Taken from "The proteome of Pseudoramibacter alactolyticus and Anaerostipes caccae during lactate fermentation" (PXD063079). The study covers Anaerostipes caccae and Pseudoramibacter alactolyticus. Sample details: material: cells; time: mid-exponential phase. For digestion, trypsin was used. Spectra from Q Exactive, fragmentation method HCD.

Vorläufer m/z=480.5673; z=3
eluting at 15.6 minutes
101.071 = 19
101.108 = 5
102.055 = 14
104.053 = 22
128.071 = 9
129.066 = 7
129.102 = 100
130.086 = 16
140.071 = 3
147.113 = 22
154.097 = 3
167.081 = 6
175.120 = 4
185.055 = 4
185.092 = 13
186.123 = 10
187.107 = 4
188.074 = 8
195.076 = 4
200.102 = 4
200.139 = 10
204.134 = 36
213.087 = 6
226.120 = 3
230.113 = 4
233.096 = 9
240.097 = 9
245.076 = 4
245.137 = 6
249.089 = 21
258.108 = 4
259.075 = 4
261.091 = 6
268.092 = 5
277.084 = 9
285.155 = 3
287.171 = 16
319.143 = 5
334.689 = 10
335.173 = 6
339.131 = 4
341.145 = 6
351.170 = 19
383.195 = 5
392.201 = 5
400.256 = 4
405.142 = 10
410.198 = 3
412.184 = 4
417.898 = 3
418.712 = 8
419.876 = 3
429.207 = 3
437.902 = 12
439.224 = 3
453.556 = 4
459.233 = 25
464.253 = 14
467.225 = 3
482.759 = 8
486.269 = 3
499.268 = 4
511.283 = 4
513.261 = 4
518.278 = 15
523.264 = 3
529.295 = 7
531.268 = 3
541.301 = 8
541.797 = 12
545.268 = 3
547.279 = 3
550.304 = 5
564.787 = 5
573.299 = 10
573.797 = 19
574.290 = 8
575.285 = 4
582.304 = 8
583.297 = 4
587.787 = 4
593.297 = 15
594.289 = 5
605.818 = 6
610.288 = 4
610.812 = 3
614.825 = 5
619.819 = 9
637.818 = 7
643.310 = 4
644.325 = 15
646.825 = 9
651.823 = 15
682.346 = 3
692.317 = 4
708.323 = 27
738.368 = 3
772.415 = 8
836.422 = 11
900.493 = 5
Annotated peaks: 129.102 is y1-H2O | 204.134 is y2 | 708.323 is y6 | 459.233 is precursor-CH4SO+++ | 104.053 is imm M | 147.113 is y1 | 249.089 is a2 | 101.071 is imm Q | 573.797 is y10-NH3++ | 351.170 is y3 | 287.171 is y3-CH4SO | 130.086 is y1-NH3 | 593.297 is y5 | 518.278 is y9++ | 644.325 is y6-CH4SO | 464.253 is y4 | 102.055 is imm E | 836.422 is y7 | 405.142 is b3 | 186.123 is y2-H2O | 573.299 is y10-H2O++ | 646.825 is y11++ | 277.084 is b2 | 482.759 is y8++ | 582.304 is y10++ | 772.415 is y7-CH4SO | 418.712 is y7++ | 529.295 is y5-CH4SO | 637.818 is y11-H2O++ | 213.087 is b2-CH4SO | 341.145 is b3-CH4SO | 101.108 is imm K | 400.256 is y4-CH4SO | 259.075 is b2-H2O | 575.285 is y5-H2O | 412.184 is b4-CH4SO | 187.107 is y2-NH3 | 545.268 is b9++ | 410.198 is y7-NH3++
Ranked matches:
#1 M[Oxidation]EQAKKDEIM[Oxidation]GK	very strong
PTMs: oxidation on M1 and oxidation on M10
Theoretical neutral mass: 1438.6796 Da
Cleavages seen: 11 of 11
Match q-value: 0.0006
From protein: 3-hydroxybutyryl-CoA dehydrogenase (HMP0721_1665, E6MHW0)
Location: 57-68
Measured neutral mass: 1438.680 Da